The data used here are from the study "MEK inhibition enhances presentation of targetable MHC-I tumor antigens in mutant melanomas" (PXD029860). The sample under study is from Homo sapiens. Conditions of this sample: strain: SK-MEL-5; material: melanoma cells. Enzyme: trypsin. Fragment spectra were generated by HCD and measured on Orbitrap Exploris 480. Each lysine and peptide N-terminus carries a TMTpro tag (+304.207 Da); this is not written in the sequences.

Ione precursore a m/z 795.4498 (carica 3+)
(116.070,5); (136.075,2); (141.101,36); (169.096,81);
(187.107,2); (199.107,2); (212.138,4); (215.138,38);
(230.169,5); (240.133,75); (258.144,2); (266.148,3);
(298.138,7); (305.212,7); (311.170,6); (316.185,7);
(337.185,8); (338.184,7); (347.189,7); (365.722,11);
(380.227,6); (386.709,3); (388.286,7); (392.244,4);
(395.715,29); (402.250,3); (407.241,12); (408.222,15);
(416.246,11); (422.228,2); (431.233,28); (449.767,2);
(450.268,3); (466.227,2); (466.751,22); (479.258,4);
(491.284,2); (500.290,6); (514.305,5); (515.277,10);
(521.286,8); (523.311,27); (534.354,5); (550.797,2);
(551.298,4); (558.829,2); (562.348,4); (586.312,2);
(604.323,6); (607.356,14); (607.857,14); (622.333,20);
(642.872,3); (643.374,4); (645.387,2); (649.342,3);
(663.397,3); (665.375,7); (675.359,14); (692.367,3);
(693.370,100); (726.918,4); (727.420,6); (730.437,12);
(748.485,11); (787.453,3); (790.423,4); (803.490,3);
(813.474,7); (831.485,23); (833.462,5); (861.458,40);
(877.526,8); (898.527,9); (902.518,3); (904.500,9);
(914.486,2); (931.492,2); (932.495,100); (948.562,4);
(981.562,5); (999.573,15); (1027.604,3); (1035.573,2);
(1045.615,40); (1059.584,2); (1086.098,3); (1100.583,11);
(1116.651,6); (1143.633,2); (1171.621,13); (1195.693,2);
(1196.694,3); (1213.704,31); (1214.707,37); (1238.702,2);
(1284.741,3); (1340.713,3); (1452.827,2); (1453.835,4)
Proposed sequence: SETAPAAPAAPAPAEKTPV, 99%
Molecular formula: C94[13C]14H176N22[15N]4O33 | Monoisotopic mass: 2383.3244 Da | Share of listed intensity explained: 78% | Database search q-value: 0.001 | From protein: Histone H1.4 (H1-4, P10412) | Cleavage: one end was not made by the enzyme | Order taken from the database: P8-A9, P18-V19
What each peak is:
141.101 int. AP-CO
169.096 int. AP
199.107 int. TP
215.138 y2+
240.133 int. APA
266.148 int. PAP
298.138 int. PAE
305.212 intact tag
311.170 int. APAA
316.185 y3+
337.185 int. PAAP
392.244 b1+
408.222 int. PAAPA
466.227 int. PAPAE
479.258 int. PAAPAA
514.305 y7-H2O++
521.286 b2+
523.311 y7++
534.354 int. KT
558.829 y8++
562.348 int. EK
604.323 b3-H2O+
607.356 y9++
607.857 y9++ 13C
622.333 b3+
642.872 y10++
643.374 y10++ 13C
645.387 int. EKT-H2O
663.397 int. EKT
665.375 a4+
675.359 b4-H2O+
693.370 b4+
726.918 y12++
727.420 y12++ 13C
730.437 int. PAEK
748.485 y4+
790.423 b5+
831.485 int. PAEKT
833.462 a6+
861.458 b6+
877.526 y5+
898.527 int. PAPAEK
904.500 a7+
914.486 b7-H2O+
932.495 b7+
948.562 y6+
1027.604 y7-H2O+
1045.615 y7+
1100.583 b9+
1116.651 y8+
1143.633 a10+
1171.621 b10+
1195.693 y9-H2O+
1196.694 y9-H2O+ 13C
1213.704 y9+
1214.707 y9+ 13C
1284.741 y10+
1452.827 y12+